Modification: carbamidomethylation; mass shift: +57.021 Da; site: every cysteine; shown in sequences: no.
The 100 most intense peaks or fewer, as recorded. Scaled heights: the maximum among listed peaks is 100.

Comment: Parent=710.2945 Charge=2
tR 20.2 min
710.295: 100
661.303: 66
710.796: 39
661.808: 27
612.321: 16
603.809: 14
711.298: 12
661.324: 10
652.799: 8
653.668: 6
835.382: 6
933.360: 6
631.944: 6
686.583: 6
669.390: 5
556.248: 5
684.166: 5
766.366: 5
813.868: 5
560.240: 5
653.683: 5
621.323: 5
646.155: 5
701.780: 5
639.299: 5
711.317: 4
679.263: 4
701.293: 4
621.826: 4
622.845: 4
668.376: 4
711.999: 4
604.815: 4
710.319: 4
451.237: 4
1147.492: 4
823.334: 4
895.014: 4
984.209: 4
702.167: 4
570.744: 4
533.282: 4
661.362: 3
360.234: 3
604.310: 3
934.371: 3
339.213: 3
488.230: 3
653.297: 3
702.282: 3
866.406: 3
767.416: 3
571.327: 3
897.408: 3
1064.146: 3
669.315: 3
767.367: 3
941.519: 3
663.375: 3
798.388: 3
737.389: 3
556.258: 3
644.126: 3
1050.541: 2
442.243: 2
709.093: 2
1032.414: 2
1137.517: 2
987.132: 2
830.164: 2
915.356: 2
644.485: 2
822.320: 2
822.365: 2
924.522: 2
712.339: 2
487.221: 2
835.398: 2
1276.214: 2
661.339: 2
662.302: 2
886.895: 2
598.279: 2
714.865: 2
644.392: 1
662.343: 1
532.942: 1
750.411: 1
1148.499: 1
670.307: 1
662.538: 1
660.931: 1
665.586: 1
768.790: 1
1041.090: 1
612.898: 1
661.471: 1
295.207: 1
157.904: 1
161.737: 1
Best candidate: WNSVS[Phospho]PAS[Phospho]AGKR (99%)
Modified residues: phosphorylation on S5 and phosphorylation on S8 | Theoretical neutral mass: 1418.5745 Da | Matched intensity: 51% | Protein's organism: Homo sapiens
Interpreted peaks: 360.234 [y3] | 487.221 [b4] | 556.248 [b5-H3PO4] | 560.240 [y10++] | 571.327 [y6-H3PO4] | 598.279 [y5] | 661.303 [prec-H3PO4++] | 668.376 [y7-H3PO4] | 669.315 [y6] | 701.293 [prec-H2O++] | 701.780 [prec-NH3++] | 702.282 [prec-NH3++ 13C] | 710.295 [prec++] | 710.796 [prec++ 13C] | 711.298 [prec++ 13C2] | 766.366 [y7] | 767.367 [y7 13C] | 822.320 [b7] | 835.382 [y8-H3PO4] | 915.356 [y8-H2O] | 933.360 [y8] | 934.371 [y8 13C] | 1032.414 [y9] | 1147.492 [b11-H3PO4] | 1148.499 [b11-H3PO4 13C]

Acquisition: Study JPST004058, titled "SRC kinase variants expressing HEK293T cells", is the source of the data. Sample species: Homo sapiens. Digestion protease: trypsin.